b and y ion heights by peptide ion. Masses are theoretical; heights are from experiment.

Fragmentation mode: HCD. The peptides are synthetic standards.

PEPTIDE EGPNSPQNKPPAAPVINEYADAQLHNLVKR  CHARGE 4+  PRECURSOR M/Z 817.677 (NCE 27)
175.119   10 (y1) | 187.071   1 (b2) | 284.124   2 (b3) | 303.214   3 (y2) | 383.738   2 (y6^2) | 398.167   3 (b4)
402.282   3 (y3) | 440.280   2 (y7^2) | 485.199   9 (b5) | 504.309   1 (y8^2) | 515.366   2 (y4) | 525.254   5 (b10^2)
539.828   10 (y9^2) | 573.781   2 (b11^2) | 595.320   1 (y15^3) | 597.341   3 (y10^2) | 609.299   4 (b12^2) | 629.409   8 (y5)
632.860   7 (y11^2) | 644.818   13 (b13^2) | 660.694   67 (y17^3) | 684.373   9 (y18^3) | 693.344   2 (b14^2) | 710.310   2 (b7)
714.391   19 (y12^2) | 740.403   3 (y20^3) | 742.878   4 (b15^2) | 766.468   10 (y6) | 772.753   36 (y21^3) | 778.913   12 (y13^2)
799.420   2 (b16^2) | 815.452   5 (y22^3) | 824.353   3 (b8) | 835.934   35 (y14^2) | 853.466   1 (y23^3) | 879.552   5 (y7)
892.476   41 (y15^2) | 920.963   1 (b18^2) | 928.503   44 (y25^3) | 942.010   11 (y16^2) | 952.448   5 (b9) | 957.514   11 (y26^3)
990.537   100 (y17^2) | 995.528   3 (y27^3) | 1007.611   3 (y8) | 1026.055   14 (y18^2) | 1027.879   1 (y28^3) | 1049.501   1 (b10)
1061.574   5 (y19^2) | 1078.648   5 (y9) | 1110.100   24 (y20^2) | 1158.627   32 (y21^2) | 1193.675   3 (y10) | 1217.591   3 (b12)
1264.712   4 (y11) | 1279.696   1 (y23^2) | 1288.628   10 (b13) | 1427.775   2 (y12) | 1670.861   1 (y14)

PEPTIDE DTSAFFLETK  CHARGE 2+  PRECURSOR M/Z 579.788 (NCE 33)
147.113   13 (y1) | 217.082   52 (b2) | 248.160   48 (y2) | 304.114   7 (b3) | 375.151   6 (b4) | 377.203   27 (y3)
392.716   5 (y6^2) | 490.287   39 (y4) | 522.219   2 (b5) | 637.356   75 (y5) | 669.288   1 (b6) | 784.424   100 (y6)
855.461   47 (y7) | 942.493   93 (y8)

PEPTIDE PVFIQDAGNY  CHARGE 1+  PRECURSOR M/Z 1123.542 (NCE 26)
197.128   16 (b2) | 296.124   2 (y2) | 344.197   78 (b3) | 353.146   2 (y3) | 424.183   5 (y4) | 457.281   45 (b4)
539.210   6 (y5) | 585.340   85 (b5) | 667.268   56 (y6) | 700.366   100 (b6) | 771.404   70 (b7) | 780.352   24 (y7)
828.425   33 (b8) | 927.421   17 (y8) | 942.468   54 (b9) | 1026.489   1 (y9)

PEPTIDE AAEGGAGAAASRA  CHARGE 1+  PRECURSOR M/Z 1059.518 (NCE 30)
514.226   11 (b7) | 585.263   19 (b8) | 656.300   20 (b9) | 727.337   8 (b10) | 788.401   90 (y10) | 970.470   26 (b12)
988.481   100 (y12)